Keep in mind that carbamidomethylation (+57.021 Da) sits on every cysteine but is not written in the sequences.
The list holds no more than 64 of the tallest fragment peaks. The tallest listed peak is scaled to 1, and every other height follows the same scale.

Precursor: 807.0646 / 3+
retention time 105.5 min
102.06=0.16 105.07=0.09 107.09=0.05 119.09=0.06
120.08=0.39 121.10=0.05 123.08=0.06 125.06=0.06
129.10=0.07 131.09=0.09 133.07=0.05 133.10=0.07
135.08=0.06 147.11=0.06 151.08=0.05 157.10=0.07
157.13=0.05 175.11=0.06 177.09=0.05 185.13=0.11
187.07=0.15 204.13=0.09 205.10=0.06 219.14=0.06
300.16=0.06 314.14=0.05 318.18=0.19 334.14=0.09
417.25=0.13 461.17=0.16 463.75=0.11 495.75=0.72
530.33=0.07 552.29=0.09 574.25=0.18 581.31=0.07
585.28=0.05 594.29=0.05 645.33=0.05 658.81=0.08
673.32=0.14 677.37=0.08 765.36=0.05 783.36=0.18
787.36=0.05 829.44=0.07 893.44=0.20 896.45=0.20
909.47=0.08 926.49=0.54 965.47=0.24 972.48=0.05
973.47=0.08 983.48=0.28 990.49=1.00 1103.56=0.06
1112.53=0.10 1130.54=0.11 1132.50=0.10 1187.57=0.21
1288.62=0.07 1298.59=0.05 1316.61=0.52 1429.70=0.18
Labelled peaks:
* 990.49 = y9
* 495.75 = y9^2
* 926.49 = y9-CH4SO
* 1316.61 = b13
* 120.08 = F immonium
* 983.48 = b10
* 965.47 = b10-H2O
* 1187.57 = b12
* 893.44 = y8
* 896.45 = b9
* 318.18 = y3
* 574.25 = PSEM(ox)I internal
* 1429.70 = b14
* 783.36 = b8
* 461.17 = PSEM(ox) internal
* 102.06 = E immonium
* 187.07 = GE internal
* 673.32 = PSEM(ox)IV internal
* 417.25 = y4
* 463.75 = y9-CH4SO^2
* 1130.54 = b11
* 185.13 = b2
* 1112.53 = b11-H2O
* 204.13 = y2
* 334.14 = FGE internal
* 552.29 = y10^2
* 677.37 = y6
* 973.47 = y9-NH3
* 658.81 = b13^2
* 129.10 = y1-H2O
* 530.33 = y5
* 581.31 = b6
* 829.44 = y8-CH4SO
* 1288.62 = a13
* 300.16 = GEL internal
* 1103.56 = y10
* 205.10 = FG internal
* 147.11 = y1
* 765.36 = b8-H2O
* 157.13 = a2
* 1298.59 = b13-H2O
* 585.28 = b12-H2O^2
* 594.29 = b12^2
* 314.14 = PSE internal
* 645.33 = y12^2
* 972.48 = y9-H2O
Hits:
  IATGTHSDLSFGELPSEM(ox)IVNGK	firm
Elemental formula: C104H167N27O37S
Calculated monoisotopic mass: 2418.1737 Da
Error: -0.7 ppm
Explained intensity: 87%
Bond coverage: 16 of 22
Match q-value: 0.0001
Protein: Mitochondrial inner membrane i-AAA protease supercomplex subunit MGR1 (MGR1, P25573)
Residues: 87-109
Residues whose order the peaks leave open: I1-A2, T3-H6, S7-D8, S16-E17

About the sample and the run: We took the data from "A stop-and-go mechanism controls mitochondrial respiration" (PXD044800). Taxonomy: Saccharomyces cerevisiae. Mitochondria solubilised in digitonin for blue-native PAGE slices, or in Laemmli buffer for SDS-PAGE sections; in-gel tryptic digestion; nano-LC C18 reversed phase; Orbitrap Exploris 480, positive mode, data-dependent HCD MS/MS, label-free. Experimental condition: material: mitochondria. Peptides were generated by digestion with trypsin. The mass spectrometer used for acquisition was Orbitrap Exploris 480.